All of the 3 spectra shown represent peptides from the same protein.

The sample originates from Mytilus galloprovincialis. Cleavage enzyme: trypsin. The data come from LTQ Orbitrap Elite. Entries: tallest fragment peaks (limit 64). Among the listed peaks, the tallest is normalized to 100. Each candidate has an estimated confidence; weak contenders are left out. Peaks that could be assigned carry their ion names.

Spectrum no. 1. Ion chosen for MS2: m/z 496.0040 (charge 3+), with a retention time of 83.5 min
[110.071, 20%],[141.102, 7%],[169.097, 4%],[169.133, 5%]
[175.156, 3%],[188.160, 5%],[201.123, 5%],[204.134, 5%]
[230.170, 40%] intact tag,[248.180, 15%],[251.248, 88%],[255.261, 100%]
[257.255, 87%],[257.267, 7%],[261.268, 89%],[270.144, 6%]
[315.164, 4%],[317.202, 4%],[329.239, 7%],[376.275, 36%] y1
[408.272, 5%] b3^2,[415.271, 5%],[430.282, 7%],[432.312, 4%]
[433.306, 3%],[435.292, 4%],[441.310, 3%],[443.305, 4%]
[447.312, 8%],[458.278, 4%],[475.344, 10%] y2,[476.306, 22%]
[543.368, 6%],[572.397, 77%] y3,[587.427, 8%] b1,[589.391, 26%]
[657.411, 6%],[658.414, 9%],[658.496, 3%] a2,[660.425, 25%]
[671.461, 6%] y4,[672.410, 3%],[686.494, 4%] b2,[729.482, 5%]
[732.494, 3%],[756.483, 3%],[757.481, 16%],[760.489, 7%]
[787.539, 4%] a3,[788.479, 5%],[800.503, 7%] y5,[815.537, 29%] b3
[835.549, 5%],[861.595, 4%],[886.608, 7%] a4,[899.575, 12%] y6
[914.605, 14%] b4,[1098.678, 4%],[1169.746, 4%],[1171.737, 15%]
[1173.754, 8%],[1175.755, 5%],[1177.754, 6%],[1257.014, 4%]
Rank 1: (+229.16)-K(+229.16)VEVPVK(+229.16) (confidence 99%)

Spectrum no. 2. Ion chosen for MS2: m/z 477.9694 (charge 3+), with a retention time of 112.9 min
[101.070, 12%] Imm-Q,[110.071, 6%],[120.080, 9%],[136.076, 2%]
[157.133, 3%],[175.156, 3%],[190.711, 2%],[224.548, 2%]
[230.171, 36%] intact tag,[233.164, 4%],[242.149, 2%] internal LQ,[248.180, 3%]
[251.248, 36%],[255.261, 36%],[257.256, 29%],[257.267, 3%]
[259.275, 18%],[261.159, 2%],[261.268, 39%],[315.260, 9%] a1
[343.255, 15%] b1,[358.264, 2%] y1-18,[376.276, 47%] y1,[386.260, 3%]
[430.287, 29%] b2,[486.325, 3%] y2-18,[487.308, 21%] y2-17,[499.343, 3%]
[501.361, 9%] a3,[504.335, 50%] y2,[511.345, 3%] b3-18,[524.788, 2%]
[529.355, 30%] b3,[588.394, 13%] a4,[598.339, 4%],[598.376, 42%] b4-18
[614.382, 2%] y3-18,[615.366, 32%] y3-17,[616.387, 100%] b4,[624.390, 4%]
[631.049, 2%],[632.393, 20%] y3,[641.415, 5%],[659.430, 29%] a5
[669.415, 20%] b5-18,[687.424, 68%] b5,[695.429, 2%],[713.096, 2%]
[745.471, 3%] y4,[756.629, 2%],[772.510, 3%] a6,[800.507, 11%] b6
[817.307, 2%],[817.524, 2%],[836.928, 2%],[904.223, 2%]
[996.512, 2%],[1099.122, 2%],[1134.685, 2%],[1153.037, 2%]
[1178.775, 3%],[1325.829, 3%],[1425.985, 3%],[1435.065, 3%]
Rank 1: (+229.16)-ISVSALQQK(+229.16) (confidence 99%)

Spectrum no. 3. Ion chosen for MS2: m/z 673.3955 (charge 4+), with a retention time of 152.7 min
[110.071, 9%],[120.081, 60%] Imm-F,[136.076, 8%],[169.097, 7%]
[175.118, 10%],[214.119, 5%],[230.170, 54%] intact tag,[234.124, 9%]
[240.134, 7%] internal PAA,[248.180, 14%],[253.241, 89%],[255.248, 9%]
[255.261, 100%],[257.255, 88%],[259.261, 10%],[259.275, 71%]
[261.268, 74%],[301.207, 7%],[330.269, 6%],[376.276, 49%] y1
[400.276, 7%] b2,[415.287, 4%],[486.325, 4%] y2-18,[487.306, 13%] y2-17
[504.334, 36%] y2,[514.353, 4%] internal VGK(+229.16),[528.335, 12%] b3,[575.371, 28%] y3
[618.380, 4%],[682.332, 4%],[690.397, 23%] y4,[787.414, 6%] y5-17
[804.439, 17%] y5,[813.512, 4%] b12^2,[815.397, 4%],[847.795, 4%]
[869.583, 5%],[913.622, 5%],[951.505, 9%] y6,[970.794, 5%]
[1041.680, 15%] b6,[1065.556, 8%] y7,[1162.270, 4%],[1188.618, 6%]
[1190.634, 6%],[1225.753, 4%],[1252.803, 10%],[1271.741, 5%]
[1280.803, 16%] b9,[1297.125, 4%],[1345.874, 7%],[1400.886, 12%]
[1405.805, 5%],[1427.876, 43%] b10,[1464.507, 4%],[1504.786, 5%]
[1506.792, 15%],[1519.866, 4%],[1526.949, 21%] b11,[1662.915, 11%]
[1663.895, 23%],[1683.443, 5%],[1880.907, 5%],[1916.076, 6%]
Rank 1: (+229.16)-GLQVGK(+229.16)PAAFVVNFNDAQK(+229.16) (confidence 99%)

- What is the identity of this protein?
  Calponin-homology (CH) domain-containing protein (MGAL_10B092334B, A0A8B6CEG0).